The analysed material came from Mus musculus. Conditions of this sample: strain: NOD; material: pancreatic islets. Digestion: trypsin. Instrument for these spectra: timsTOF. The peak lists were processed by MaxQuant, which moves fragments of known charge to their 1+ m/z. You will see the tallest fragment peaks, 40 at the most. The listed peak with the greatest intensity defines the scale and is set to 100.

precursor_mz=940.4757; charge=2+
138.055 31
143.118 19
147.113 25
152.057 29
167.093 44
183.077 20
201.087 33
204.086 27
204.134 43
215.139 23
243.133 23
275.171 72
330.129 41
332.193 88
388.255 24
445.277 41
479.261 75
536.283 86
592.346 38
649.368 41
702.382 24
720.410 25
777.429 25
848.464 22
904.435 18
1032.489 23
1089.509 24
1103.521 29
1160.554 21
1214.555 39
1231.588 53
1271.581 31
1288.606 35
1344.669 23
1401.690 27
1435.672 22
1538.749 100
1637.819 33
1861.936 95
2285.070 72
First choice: no reliable match